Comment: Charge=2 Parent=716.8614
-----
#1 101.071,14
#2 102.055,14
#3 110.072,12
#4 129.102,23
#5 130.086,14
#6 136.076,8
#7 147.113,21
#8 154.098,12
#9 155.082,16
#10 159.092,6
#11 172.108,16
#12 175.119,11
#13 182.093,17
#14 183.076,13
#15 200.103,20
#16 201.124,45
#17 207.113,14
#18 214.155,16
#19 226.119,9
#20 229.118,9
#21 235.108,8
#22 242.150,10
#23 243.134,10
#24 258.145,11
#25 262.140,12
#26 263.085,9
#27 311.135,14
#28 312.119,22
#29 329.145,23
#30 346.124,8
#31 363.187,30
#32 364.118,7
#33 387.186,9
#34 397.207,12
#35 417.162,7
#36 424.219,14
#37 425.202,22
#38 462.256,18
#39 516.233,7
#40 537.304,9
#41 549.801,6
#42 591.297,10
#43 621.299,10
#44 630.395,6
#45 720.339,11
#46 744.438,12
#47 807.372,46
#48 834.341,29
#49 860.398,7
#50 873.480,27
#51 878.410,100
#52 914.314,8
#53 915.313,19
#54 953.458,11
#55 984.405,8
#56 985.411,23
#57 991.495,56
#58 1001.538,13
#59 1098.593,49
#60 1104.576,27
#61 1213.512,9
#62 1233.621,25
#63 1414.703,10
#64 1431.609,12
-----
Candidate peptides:
1) QAELLASEEVTDK (confidence 0.99)
Modified residues: none; Explained intensity: 62%; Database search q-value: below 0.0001; Neutral mass: 1431.708 Da; Residues the ladder does not order: Q1-A2
Identified fragments:
-----
#1 101.071,14 = a1
#2 102.055,14 = E immonium
#3 110.072,12 = unknown
#4 129.102,23 = y1-18
#5 130.086,14 = y1-17
#6 136.076,8 = unknown
#7 147.113,21 = y1
#8 154.098,12 = unknown
#9 155.082,16 = unknown
#10 159.092,6 = unknown
#11 172.108,16 = a2
#12 175.119,11 = unknown
#13 182.093,17 = b2-18
#14 183.076,13 = b2-17
#15 200.103,20 = b2
#16 201.124,45 = int(VT)
#17 207.113,14 = unknown
#18 214.155,16 = unknown
#19 226.119,9 = unknown
#20 229.118,9 = int(EV)
#21 235.108,8 = unknown
#22 242.150,10 = unknown
#23 243.134,10 = int(EL)
#24 258.145,11 = unknown
#25 262.140,12 = y2
#26 263.085,9 = unknown
#27 311.135,14 = b3-18
#28 312.119,22 = b3-17
#29 329.145,23 = b3
#30 346.124,8 = int(SEE)
#31 363.187,30 = y3
#32 364.118,7 = unknown
#33 387.186,9 = unknown
#34 397.207,12 = unknown
#35 417.162,7 = int(ASEE)
#36 424.219,14 = b4-18
#37 425.202,22 = b4-17
#38 462.256,18 = y4
#39 516.233,7 = unknown
#40 537.304,9 = b5-18
#41 549.801,6 = unknown
#42 591.297,10 = y5
#43 621.299,10 = unknown
#44 630.395,6 = unknown
#45 720.339,11 = y6
#46 744.438,12 = unknown
#47 807.372,46 = y7
#48 834.341,29 = unknown
#49 860.398,7 = y8-18
#50 873.480,27 = unknown
#51 878.410,100 = y8
#52 914.314,8 = unknown
#53 915.313,19 = unknown
#54 953.458,11 = b9-18
#55 984.405,8 = unknown
#56 985.411,23 = unknown
#57 991.495,56 = y9
#58 1001.538,13 = unknown
#59 1098.593,49 = unknown
#60 1104.576,27 = y10
#61 1213.512,9 = unknown
#62 1233.621,25 = y11
#63 1414.703,10 = unknown
#64 1431.609,12 = unknown
-----

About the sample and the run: The sample was prepared from Schistosoma mansoni. Recorded for this sample: material: esophageal fragment; time: adult, 45 days after mouse infection. Digested with trypsin.